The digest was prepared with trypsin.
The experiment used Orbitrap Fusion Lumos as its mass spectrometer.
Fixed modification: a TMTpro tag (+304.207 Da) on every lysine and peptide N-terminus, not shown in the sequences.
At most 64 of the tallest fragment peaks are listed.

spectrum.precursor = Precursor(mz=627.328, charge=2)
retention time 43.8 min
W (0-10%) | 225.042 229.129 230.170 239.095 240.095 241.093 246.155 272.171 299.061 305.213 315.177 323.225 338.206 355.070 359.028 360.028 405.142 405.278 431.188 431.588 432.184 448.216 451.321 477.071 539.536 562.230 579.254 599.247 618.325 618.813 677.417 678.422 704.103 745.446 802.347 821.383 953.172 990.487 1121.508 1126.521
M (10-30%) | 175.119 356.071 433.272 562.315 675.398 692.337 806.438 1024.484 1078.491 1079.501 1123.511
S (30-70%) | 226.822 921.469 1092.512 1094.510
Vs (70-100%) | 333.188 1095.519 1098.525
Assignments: 333.188 y3 | 921.469 b5 | 175.119 y1 | 562.315 b2 | 675.398 b3 | 692.337 y6 | 806.438 b4 | 433.272 b1 | 821.383 y7 | 229.129 y2-NH3 | 246.155 y2 | 448.216 y4 | 431.188 y4-NH3 | 618.325 precursor-H2O++ | 305.213 intact tag | 618.813 precursor-NH3++ | 579.254 y5 | 562.230 y5-NH3 | 990.487 b6-H2O | 315.177 y3-H2O | 405.278 a1 | 405.142 internal MDSA
Potential peptides:
- QELMDSAR - confident, 99%
Modified residues: only the fixed ones
Chemical formula: C45[13C]7H89N13[15N]2O18S
Calculated mass: 1252.6406 Da
Backbone bonds with an ion: 7 of 7
Measured neutral mass: 1252.641 Da